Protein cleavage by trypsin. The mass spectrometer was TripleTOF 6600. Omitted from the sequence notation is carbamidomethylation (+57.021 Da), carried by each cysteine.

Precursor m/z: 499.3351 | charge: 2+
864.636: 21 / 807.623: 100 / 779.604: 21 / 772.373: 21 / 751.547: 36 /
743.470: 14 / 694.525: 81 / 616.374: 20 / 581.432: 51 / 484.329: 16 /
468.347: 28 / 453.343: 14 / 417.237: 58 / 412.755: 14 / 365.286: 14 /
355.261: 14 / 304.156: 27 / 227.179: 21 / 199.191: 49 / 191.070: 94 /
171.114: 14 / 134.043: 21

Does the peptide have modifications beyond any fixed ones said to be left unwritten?
No modification to report.

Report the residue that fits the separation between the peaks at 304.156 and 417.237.
The interval measures 113.081 and matches leucine or isoleucine (L/I), residue mass 113.084.

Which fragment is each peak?
134.043 y1, 171.114 internal-LG, 191.070 y2, 227.179 internal-LL, 304.156 y3, 417.237 y4, 453.343 internal-LLLI, 468.347 b4, 581.432 b5, 694.525 b6, 807.623 b7, 864.636 b8

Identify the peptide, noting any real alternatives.
1) KLLLILLGD, firm, 98%

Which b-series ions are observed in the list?
b4, b5, b6, b7 and b8.